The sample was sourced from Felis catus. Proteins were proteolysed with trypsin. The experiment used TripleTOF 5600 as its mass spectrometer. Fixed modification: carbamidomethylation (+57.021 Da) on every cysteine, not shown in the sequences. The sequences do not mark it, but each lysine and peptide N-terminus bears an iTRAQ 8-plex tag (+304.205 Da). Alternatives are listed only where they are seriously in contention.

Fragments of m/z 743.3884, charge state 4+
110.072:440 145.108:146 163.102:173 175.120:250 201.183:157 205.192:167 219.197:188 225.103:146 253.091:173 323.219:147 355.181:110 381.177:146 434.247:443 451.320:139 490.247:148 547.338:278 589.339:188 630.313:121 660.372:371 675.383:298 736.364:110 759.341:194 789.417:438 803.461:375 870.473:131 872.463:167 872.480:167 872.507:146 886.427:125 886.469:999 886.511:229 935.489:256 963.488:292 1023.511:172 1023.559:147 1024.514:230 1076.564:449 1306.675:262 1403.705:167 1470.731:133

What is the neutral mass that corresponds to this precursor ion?
Result 2969.524 Da; calc: (m/z − 1.00728) × 4.

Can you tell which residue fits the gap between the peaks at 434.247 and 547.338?
The residue mass of leucine or isoleucine (L/I) is 113.084, which matches the gap of 113.091.

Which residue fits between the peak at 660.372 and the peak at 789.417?
Gap 129.045: glutamate (E), residue mass 129.043.

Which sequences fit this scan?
{"ELQQCLLHSGPPPADHPEAAETLR": "fairly high, 90%"}

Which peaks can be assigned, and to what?
immonium H 110.072, y1 175.120, internal PPAD 381.177, b1 434.247, b2 547.338, y5 589.339, y6 660.372, y7 789.417, b4 803.461, b13-H2O^2 872.463, y8 886.469, b5 963.488, y9 1023.511, b6 1076.564, y13 1403.705